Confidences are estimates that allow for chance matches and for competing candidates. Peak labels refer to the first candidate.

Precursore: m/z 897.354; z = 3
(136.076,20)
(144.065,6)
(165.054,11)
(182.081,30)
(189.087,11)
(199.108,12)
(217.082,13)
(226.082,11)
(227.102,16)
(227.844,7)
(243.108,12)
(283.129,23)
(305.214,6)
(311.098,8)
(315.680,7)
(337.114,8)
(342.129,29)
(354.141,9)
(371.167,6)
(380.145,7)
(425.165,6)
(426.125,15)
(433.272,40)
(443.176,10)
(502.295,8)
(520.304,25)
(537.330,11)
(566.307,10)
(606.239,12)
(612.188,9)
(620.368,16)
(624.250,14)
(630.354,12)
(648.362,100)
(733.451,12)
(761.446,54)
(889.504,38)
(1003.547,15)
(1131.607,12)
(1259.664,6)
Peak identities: [(136.08, "Imm-Y"), (182.08, "y1+"), (189.09, "DT-CO internal"), (199.11, "PE-CO internal"), (217.08, "DT internal"), (227.10, "PE internal"), (243.11, "QN internal"), (283.13, "y2+"), (305.21, "whole tag"), (342.13, "DPE internal"), (371.17, "QNQ internal"), (380.15, "y3-H2O+"), (433.27, "b1+"), (443.18, "PEDT internal"), (502.30, "b2-H2O+"), (520.30, "b2+"), (606.24, "y5-H2O+"), (620.37, "a3+"), (624.25, "y5+"), (630.35, "b3-H2O+"), (648.36, "b3+"), (733.45, "a4+"), (761.45, "b4+"), (889.50, "b5+"), (1003.55, "b6+"), (1131.61, "b7+"), (1259.66, "b8+")]
Candidate sequences:
1) [+304.2071]-QSQIQNQQGEDS[+79.9663]GS[+79.9663]DPEDTY [0.99]
Elemental formula: C96[13C]7H159N27[15N]2O51P2
Intensity explained: 83%
Protein match: DNA ligase 1 (LIG1, P18858)
Position in protein: 900-919
Species: Homo sapiens
Observed mass: 2689.040 Da
Order not fixed by the main ion series: G9-D15, P16-D18

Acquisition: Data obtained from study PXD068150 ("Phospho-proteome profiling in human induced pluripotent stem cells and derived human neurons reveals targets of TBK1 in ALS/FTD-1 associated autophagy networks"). The sample derives from Homo sapiens. Sample details: method: TMTpro 18-plex, Orbitrap HCD MS2. The sample was digested using trypsin. Fragmentation method: HCD.